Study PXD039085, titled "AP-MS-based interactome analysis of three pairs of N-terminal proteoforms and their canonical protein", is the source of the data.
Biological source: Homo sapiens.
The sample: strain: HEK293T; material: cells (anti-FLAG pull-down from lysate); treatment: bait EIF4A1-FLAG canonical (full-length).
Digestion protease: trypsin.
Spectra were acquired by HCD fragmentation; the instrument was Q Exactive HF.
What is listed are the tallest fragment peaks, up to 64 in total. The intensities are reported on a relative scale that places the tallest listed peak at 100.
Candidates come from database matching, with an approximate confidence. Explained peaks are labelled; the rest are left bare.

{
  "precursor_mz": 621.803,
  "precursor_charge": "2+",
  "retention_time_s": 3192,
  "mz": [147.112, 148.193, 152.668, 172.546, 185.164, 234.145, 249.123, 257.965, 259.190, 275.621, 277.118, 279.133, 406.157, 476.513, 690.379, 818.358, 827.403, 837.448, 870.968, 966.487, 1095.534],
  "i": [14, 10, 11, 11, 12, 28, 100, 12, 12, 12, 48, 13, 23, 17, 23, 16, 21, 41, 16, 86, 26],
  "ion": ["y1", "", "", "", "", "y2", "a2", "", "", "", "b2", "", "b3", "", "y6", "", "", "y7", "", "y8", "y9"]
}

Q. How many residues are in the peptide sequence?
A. Length: 10 residues.

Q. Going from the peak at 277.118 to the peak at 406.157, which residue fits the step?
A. The spacing of 129.039 matches glutamate (E), whose residue mass is 129.043.

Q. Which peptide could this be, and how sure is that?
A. FEEFQNTLSK [high, 99%]

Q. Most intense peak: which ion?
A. m/z 249.123 is identified as a2, representing the first 2 residues (FE), charge 1+, minus CO.

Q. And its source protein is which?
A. Alpha-taxilin (TXLNA, P40222), residues 394 to 403.

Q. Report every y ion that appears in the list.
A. y1, y2, y6, y7, y8 and y9.

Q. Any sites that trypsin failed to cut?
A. None.